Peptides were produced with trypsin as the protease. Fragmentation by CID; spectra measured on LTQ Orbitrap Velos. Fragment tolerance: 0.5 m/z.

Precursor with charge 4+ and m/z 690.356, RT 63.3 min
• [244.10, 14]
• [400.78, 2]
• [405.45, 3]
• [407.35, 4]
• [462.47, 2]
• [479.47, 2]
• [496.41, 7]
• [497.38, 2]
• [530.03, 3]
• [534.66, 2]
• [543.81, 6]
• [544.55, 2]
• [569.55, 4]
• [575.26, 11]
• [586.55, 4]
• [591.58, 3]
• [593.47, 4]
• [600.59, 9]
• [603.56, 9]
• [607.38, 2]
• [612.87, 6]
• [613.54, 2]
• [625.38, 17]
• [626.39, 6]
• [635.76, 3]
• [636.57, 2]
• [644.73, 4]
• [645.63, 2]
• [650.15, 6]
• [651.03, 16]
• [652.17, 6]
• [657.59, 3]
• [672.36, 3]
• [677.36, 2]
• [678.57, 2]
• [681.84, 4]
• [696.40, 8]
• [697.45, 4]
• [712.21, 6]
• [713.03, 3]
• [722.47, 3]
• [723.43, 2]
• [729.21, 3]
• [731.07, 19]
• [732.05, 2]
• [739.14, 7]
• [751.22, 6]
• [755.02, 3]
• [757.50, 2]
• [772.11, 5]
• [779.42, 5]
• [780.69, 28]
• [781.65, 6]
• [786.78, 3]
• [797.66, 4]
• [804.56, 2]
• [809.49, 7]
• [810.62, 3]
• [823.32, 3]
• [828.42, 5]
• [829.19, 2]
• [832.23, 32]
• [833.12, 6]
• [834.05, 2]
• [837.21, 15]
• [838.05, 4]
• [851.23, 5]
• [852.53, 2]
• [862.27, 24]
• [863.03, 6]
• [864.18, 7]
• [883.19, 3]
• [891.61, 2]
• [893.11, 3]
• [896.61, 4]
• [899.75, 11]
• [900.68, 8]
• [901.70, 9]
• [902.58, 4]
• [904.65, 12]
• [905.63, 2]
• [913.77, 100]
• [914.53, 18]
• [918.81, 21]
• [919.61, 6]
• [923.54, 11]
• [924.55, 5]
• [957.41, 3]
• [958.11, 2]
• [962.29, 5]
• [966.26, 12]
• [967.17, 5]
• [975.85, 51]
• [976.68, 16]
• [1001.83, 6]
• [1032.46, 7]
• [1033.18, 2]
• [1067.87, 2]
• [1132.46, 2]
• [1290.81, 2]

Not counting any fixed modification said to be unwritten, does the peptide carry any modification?
Yes, as follows: oxidation on M2.

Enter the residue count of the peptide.
25 residues.

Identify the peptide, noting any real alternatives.
  IM[Oxidation]KPASIAEELVASHEINLAEYEGK, almost certain, 99%

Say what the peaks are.
975.85 = b18²⁺, 780.69 = y14²⁺, 862.27 = b16²⁺, 918.81 = b17²⁺, 731.07 = y13²⁺, 625.38 = y5, 651.03 = b18³⁺, 837.21 = y15²⁺, 244.10 = b4²⁺ or b2-NH3, 966.26 = y17²⁺, 923.54 = y8, 575.26 = b16³⁺, 600.59 = b11²⁺, 901.70 = y16²⁺, 696.40 = y6, 809.49 = y7, 496.41 = y4, 924.55 = y8 iso1, 697.45 = y6 iso1, 757.50 = b7, 497.38 = y4 iso1

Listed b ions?
b7, b11, b16, b17 and b18.